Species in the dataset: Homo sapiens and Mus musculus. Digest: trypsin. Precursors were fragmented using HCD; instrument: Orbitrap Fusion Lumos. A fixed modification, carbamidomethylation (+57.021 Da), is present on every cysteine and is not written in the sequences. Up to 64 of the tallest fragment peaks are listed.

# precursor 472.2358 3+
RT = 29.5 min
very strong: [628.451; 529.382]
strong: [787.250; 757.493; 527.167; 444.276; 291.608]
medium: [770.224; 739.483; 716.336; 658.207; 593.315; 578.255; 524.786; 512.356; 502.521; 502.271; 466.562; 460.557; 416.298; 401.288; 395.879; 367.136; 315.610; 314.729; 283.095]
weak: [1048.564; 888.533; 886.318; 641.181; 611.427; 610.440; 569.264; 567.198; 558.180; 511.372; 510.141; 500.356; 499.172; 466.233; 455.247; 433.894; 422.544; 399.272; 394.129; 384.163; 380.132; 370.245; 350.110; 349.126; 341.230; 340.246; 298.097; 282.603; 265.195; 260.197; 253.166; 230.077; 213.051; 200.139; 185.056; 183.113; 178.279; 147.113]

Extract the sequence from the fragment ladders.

Precursor neutral mass is 1413.686 Da (m/z 472.2358, charge state 3+).

The y series goes from the C-terminus, and its starting value is water plus a proton (19.018):
y1 147.113: +128.095 = K
y2 260.197: +113.084 = L/I
y3 416.298: +156.101 = R
y4 529.382: +113.084 = L/I
y5 628.451: +99.069 = V
y6 757.493: +129.042 = E
y7 888.533: +131.040 = M
y8 1048.564: +160.031 = C(+57.02)
Final y -> MH+: 366.13 = a gap of unknown composition

Here is the b series, read from the N-terminus and starting from a proton (1.007):
b2 230.077: +229.070 = perhaps D + N (order unknown)
b3 367.136: +137.059 = H
b4 527.167: +160.031 = C(+57.02)
b5 658.207: +131.040 = M
b6 787.250: +129.043 = E
b7 886.318: +99.068 = V

These steps get as far as [229.070]HCMEVLRLK, leaving the gaps open. Read L as L or I.

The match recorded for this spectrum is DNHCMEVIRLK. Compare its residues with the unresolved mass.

229.070: DN, 229.070 by calculation
Peptide mass: 1413.686 Da (calculated).

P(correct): 0.99
Peaks accounted for: y4 = 529.38, y5 = 628.45, b6 = 787.25, y6 = 757.49, b4 = 527.17, b5 = 658.21, y3 = 416.30, y9 2+ = 593.32, precursor-NH3 3+ = 466.56, y5 2+ = 314.73, y6-H2O = 739.48, b3 = 367.14, y8 2+ = 524.79, b6-NH3 = 770.22, y9 3+ = 395.88, y4-NH3 = 512.36, b9 2+ = 578.26, y3-NH3 2+ = 200.14, y10 3+ = 433.89, y4 2+ = 265.20, b4-NH3 = 510.14, b5-NH3 = 641.18, y7 = 888.53, y1 = 147.11, y8 = 1048.56, y2 = 260.20, y4-H2O = 511.37, a4 = 499.17, b6 2+ = 394.13, b7 = 886.32, precursor-H2O 3+ = 466.23, int. HC = 298.10, b3-H2O = 349.13, b3-NH3 = 350.11, y6-H2O 2+ = 370.25, y5-NH3 = 611.43, y3-NH3 = 399.27, b2 = 230.08, b2-NH3 = 213.05, int. HCME = 558.18